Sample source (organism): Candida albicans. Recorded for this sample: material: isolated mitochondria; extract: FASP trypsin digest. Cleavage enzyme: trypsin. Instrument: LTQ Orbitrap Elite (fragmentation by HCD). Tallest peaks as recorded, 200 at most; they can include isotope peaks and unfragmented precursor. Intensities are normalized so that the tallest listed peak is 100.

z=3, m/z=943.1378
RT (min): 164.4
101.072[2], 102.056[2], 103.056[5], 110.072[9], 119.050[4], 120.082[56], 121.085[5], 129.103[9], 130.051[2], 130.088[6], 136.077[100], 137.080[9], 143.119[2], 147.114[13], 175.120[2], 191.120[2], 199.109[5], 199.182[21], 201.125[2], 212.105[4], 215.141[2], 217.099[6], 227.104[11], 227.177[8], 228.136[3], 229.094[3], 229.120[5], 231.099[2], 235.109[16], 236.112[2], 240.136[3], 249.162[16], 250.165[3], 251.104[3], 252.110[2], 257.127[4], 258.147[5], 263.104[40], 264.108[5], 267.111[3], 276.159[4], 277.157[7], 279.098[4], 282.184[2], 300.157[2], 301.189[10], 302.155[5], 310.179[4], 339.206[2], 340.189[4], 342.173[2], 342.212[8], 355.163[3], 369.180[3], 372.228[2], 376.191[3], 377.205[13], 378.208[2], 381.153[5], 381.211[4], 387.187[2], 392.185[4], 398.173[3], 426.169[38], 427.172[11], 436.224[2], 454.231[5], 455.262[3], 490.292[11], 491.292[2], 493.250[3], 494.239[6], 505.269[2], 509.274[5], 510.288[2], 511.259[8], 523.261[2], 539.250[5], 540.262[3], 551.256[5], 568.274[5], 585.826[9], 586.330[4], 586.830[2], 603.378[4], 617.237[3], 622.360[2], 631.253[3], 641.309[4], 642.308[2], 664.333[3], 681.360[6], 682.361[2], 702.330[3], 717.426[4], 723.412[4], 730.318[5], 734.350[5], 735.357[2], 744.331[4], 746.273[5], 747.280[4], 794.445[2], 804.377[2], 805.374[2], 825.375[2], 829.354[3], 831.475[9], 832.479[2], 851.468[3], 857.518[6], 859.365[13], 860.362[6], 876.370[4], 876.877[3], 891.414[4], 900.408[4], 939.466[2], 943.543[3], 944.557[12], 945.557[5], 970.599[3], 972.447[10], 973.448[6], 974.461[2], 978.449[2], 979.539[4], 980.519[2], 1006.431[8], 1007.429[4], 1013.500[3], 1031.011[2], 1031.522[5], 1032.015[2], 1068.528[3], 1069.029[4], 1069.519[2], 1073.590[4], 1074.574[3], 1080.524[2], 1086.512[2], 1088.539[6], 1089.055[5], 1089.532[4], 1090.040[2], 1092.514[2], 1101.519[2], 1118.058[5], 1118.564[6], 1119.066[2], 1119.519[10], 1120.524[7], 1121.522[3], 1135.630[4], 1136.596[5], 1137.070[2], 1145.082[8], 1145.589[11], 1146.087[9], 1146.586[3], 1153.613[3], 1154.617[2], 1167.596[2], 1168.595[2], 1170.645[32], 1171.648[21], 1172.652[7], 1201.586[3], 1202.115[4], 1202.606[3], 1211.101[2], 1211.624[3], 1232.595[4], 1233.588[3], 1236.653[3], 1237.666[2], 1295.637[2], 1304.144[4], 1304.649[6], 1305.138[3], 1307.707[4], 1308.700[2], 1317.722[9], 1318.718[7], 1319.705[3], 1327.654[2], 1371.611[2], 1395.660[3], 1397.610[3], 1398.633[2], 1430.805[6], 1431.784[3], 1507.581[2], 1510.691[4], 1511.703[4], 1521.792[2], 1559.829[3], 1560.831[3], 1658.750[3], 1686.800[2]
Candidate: FDYILDSYGGHELFPEINNILTEK, confident, 99%
Modified residues: none
Calculated mass: 2826.3752 Da
Mass error: +5.8 ppm
Bond coverage: 16 of 23
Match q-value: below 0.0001
Source protein: Yim1p (YIM1, Q5AHE9)
Precursor neutral mass: 2826.392 Da
Identified fragments:
102.056,Imm-E
110.072,Imm-H
120.082,Imm-F
121.085,Imm-F isotope
129.103,y1-18
130.088,y1-17
136.077,Imm-Y
137.080,Imm-Y isotope
147.114,y1
199.109,internal PE-28
199.182,internal IL-28
201.125,internal LD-28
215.141,internal LT
227.104,internal PE
227.177,internal IL
228.136,internal IN
229.094,internal NN
229.120,internal LD
231.099,internal TE
235.109,a2
236.112,a2 isotope
249.162,internal YI-28
250.165,internal YI-28 isotope
251.104,internal SY
252.110,internal GGH
258.147,y2-18
263.104,b2
264.108,b2 isotope
267.111,internal HE
276.159,y2
277.157,internal YI
279.098,internal DY
340.189,internal PEI
377.205,y3
378.208,y3 isotope
381.153,internal GGHE
392.185,internal DYI
398.173,a3
426.169,b3
427.172,b3 isotope
454.231,internal PEIN
455.262,internal INNI
490.292,y4
491.292,y4 isotope
505.269,internal DYIL
511.259,a4
539.250,b4
568.274,internal PEINN
585.826,y10^2+
586.330,y10^2+ isotope
586.830,y10^2+ 2nd isotope
603.378,y5
681.360,internal PEINNI
682.361,internal PEINNI isotope
717.426,y6
1031.011,y18^2+
1073.590,y9
1088.539,y19^2+
1145.082,y20^2+
1145.589,y20^2+ isotope
1146.087,y20^2+ 2nd isotope
1146.586,y20^2+ 3rd isotope
1153.613,y10-17
1154.617,y10-17 isotope
1170.645,y10
1171.648,y10 isotope
1172.652,y10 2nd isotope
1317.722,y11
1318.718,y11 isotope
1397.610,b12
1430.805,y12
1510.691,b13
1511.703,b13 isotope
1559.829,y13
1560.831,y13 isotope